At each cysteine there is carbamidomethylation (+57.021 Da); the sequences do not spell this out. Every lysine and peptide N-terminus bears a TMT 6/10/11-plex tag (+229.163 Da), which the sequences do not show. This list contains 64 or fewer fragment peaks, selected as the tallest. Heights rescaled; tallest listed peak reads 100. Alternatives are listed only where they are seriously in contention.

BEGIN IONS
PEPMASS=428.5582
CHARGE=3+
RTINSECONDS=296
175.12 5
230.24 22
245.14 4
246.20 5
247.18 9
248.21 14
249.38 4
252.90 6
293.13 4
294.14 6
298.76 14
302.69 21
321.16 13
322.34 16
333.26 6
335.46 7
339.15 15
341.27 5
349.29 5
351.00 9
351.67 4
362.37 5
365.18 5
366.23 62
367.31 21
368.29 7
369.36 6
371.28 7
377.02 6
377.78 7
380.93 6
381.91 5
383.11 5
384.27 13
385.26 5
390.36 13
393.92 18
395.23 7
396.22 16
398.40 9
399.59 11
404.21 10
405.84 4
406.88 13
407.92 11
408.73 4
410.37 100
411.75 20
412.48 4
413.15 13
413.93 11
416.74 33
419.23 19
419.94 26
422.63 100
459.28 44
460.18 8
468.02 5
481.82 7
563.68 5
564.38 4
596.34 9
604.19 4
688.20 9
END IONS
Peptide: HYGTHHFR [very strong]
Modifications: only the fixed ones; Chemical formula: C56[13C]4H83N18[15N]O13; Calculated mass: 1282.6522 Da; Explained intensity: 28%; Backbone bonds with an ion: 6 of 7; Protein match: Transducin beta-like protein 3 (TBL3, Q12788); Organism: Homo sapiens
Fragment annotation:
175.12  y1
230.24  y3++
298.76  y4++
322.34  y2
349.29  y5++
377.78  y6++
413.15  b5++
422.63  p-H2O+++
459.28  y3
460.18  y3 isotope
481.82  b6++
596.34  y4

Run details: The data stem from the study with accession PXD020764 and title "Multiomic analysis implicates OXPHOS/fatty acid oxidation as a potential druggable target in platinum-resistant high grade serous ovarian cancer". In terms of species, the sample is from Homo sapiens. The sample: material: cells; health: high grade serous ovarian cancer; extract: acetyl-lysine peptide enrichment (acetylome); multiplexed conditions: cell line pairs (platinum-sensitive and resistant), carboplatin 8 h, 24 h or vehicle, plus bridge channel. Digestion protease: trypsin. Peptides were fragmented with CID and the spectra were recorded on Orbitrap Fusion. Expect fragment mass errors of up to 0.5 m/z.